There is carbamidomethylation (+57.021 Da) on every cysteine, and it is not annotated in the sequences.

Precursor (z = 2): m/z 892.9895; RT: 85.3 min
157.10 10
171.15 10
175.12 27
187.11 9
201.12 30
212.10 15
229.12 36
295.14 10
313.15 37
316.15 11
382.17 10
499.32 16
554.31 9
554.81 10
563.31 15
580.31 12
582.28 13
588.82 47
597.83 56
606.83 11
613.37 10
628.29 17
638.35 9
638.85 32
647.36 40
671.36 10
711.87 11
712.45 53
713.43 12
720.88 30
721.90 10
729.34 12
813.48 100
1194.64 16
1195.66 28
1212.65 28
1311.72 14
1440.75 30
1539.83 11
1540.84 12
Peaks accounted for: b5 (499.32) | b6 +N (613.37) | b8 +VT (813.48) | b11++ +PNT (563.31) | b12 +S (1212.65) | b12++ (606.83) | b13 +V (1311.72) | b14 +E (1440.75) | b14++ (720.88) | b15 +V (1539.83) | b11-H2O++ (554.31) | b11-NH3++ (554.81) | b12-H2O (1194.64) | b12-H2O++ (597.83) | b13-H2O++ (647.36) | b14-H2O++ (711.87) | int. VG (157.10) | int. SV (187.11) | int. TV (201.12) | int. PN (212.10) | int. VE (229.12) | int. TPN-H2O (295.14) | int. TPN (313.15) | int. SVE (316.15) | int. PNTSVE (628.29) | b15 13C (1540.84)
Suggested sequence: KLGTVNVTPNTSVEVVGA
Estimated confidence: very high, 99%
PTMs: none
Formula: C77H133N21O27
Mass error: -2.0 ppm
Share of listed intensity explained: 67%
Bond coverage: 8 of 17
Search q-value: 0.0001
Protein: Sulfur oxidation B protein (soxB, Q5LUQ6)
Position in protein: 550-567
Species: Ruegeria pomeroyi
Observed mass: 1783.964 Da
Residues the ladder does not order: K1-V5, V7-T8, P9-T11, V16-A18

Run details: The study covers Alteromonas macleodii and Ruegeria pomeroyi DSS-3. Sample details: strain: DSS-3; material: cells; medium: acetate. Protease for the digest: trypsin. Measurements were performed with Orbitrap Fusion as the instrument.